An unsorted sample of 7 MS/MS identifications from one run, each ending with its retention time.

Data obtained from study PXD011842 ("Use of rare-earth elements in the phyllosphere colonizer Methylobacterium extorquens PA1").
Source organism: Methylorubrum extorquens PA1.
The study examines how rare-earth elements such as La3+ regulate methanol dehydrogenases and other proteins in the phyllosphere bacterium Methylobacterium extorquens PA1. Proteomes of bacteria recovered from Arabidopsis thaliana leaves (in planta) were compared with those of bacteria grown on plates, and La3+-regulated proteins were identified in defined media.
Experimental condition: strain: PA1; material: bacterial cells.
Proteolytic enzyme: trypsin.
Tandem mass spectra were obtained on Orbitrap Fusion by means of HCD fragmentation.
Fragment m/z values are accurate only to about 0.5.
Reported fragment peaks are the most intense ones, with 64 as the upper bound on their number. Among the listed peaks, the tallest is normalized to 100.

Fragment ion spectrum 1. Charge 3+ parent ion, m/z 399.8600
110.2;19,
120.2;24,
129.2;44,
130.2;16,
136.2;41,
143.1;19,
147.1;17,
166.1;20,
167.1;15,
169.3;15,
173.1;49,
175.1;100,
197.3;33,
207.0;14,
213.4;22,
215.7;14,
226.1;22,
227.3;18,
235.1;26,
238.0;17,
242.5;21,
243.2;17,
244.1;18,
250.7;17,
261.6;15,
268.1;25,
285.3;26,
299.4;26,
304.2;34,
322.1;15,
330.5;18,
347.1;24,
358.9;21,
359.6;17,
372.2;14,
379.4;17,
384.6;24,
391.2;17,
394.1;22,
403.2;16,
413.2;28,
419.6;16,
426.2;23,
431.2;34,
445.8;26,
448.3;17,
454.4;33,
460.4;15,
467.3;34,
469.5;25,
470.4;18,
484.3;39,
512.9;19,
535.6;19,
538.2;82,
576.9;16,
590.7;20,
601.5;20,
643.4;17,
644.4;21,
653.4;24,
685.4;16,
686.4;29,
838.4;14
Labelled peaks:
136.2 imm. Y
143.1 b2 2+
175.1 y1
285.3 b2
304.2 y2
394.1 precursor-H2O 3+
448.3 b3
467.3 y3
535.6 y8 2+
538.2 y4
653.4 y5
Possible peptides:
1) QRYPDAYER | 0.99
Elution time: 17.6 minutes

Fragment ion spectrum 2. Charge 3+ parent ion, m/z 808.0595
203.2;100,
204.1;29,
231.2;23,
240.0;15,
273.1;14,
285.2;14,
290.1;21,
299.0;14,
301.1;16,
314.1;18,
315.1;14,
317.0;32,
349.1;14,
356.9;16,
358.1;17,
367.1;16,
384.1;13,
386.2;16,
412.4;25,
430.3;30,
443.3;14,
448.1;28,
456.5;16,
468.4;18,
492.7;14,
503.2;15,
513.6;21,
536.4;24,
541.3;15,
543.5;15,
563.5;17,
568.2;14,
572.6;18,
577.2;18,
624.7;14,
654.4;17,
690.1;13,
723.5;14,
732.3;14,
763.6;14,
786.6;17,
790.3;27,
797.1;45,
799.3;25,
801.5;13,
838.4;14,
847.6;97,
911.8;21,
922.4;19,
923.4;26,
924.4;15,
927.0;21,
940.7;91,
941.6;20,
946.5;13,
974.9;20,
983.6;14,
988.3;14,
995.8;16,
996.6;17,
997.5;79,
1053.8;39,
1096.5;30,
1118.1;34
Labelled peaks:
299.0 b4-H2O
317.0 b4
430.3 b5 or y4-H2O
448.1 y4
543.5 b6
624.7 y11 2+
797.1 y15 2+
838.4 b16 2+ or y16-H2O 2+
847.6 y16 2+
940.7 y17 2+
988.3 b19 2+ or y18-H2O 2+
1053.8 y19 2+
Possible peptides:
1) TSGAILWTGSAEDERTALDAMAR | 0.99
Elution time: 72.5 minutes

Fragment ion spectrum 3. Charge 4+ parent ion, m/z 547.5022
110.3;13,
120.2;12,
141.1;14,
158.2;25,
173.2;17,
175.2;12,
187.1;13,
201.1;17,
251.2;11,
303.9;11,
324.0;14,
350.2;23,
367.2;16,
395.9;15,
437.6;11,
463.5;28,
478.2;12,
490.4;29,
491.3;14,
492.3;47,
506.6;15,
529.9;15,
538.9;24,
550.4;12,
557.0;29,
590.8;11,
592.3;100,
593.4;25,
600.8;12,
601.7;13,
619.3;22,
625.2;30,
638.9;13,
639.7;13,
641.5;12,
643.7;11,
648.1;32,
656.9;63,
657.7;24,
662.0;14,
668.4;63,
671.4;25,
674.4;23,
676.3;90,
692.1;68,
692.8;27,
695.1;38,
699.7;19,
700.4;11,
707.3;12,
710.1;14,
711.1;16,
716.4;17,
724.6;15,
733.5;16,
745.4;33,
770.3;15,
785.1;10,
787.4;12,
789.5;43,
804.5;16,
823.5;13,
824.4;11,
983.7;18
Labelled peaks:
110.3 imm. H
120.2 imm. F
158.2 a2 or y1-NH3
175.2 y1
490.4 y3
492.3 y8 2+
557.0 y9 2+
592.3 y10 2+
619.3 y4
648.1 y11-H2O 2+
656.9 y11 2+
668.4 y17 3+
676.3 y5
692.1 y18 3+
716.4 b6-NH3
733.5 b6
785.1 b15 2+
787.4 b7-NH3
789.5 y6
804.5 b7
983.7 y8
Possible peptides:
1) NAERFDAAEAEGHLGEWER | 0.99
Elution time: 49.9 minutes

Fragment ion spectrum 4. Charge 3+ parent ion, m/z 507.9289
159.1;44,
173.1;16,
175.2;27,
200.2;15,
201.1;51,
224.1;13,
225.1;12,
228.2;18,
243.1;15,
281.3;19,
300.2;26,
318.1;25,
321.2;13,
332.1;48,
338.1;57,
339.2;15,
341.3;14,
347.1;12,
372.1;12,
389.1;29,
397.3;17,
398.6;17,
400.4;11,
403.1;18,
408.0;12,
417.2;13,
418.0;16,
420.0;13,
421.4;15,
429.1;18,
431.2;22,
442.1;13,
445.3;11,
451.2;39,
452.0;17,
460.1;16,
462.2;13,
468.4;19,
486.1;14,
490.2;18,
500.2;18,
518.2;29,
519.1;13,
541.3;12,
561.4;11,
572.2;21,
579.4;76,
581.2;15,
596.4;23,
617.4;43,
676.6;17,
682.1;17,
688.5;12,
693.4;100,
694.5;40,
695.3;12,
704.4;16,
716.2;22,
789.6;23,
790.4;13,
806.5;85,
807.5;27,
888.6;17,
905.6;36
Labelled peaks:
159.1 a2
175.2 y1
300.2 b3-H2O or b6-H2O 2+
318.1 b3
321.2 y2-NH3
338.1 y2
389.1 b4
451.2 y3
490.2 a5
500.2 b5-H2O
518.2 b5
519.1 b5 M+1
579.4 y4
617.4 b6
693.4 y5
694.5 y5 M+1
704.4 y12 2+
806.5 y6
807.5 y6 M+1
905.6 y7
Possible peptides:
1) DAMAEVVLNQLYR | 0.99
Elution time: 89.1 minutes

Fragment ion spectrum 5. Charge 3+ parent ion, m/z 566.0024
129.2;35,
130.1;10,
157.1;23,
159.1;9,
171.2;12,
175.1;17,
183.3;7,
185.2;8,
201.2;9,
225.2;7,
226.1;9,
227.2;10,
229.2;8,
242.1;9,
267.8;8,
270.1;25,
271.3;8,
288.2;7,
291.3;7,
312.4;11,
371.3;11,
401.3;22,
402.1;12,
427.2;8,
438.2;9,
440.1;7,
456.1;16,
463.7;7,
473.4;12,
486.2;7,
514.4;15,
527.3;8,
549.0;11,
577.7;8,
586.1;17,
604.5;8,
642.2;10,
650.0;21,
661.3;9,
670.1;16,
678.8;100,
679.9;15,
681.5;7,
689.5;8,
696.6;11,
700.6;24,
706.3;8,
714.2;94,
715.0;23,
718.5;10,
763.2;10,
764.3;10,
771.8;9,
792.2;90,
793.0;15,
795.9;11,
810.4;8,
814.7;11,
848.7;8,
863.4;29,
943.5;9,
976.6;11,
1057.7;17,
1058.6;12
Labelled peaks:
157.1 y1-H2O
159.1 imm. W
171.2 b2
175.1 y1
201.2 y3 2+
270.1 b3 or y2-H2O
288.2 y2
401.3 y3
514.4 y4
586.1 y9 2+
650.0 y11 2+
678.8 y12 2+
700.6 y5
714.2 y13 2+
792.2 y15 2+
814.7 y6
1057.7 y8
1058.6 y8 M+1
Possible peptides:
1) LGVAGGALDKNWILLR | 0.99
Elution time: 74.7 minutes

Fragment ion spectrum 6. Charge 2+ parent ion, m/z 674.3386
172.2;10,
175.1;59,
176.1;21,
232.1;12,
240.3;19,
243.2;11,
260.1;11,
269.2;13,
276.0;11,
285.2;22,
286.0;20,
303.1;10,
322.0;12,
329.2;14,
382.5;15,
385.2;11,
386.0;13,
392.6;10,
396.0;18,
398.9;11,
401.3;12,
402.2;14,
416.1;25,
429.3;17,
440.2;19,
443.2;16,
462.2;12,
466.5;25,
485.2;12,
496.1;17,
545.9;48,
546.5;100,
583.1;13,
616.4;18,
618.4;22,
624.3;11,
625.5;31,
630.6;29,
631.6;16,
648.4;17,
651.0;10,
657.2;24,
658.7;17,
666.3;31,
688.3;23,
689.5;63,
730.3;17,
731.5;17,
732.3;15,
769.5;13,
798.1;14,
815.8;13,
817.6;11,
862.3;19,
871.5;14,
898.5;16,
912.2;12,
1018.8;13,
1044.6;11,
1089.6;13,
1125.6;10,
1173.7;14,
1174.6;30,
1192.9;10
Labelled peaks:
175.1 y1
329.2 b4
545.9 y9 2+
616.4 b6
666.3 precursor-NH3 2+
871.5 y7-NH3
1044.6 b10
1173.7 b11
Possible peptides:
1) AADAMRDVTLER | 0.99
Elution time: 34.0 minutes

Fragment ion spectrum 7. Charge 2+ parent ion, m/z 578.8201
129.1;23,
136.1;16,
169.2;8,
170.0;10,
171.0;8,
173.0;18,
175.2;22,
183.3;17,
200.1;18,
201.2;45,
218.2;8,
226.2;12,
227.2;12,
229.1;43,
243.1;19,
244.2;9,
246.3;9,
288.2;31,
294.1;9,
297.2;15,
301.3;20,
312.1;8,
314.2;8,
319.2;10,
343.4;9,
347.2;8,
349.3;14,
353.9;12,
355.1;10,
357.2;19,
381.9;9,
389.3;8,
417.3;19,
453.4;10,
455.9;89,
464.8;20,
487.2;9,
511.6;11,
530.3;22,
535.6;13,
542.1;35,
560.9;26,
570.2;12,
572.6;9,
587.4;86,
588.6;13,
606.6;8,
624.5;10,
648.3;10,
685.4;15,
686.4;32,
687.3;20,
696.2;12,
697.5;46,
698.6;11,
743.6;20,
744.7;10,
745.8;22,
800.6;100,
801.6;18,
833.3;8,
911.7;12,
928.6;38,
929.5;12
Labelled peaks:
175.2 y1
201.2 a2
229.1 b2
288.2 y2
357.2 b3
417.3 y3
455.9 y9-H2O 2+
464.8 y9 2+
530.3 y4
587.4 y5
686.4 y6
743.6 y7
744.7 y7 M+1
800.6 y8
801.6 y8 M+1
928.6 y9
929.5 y9 M+1
Possible peptides:
1) VEQGGVGLELR | 0.99
Elution time: 44.7 minutes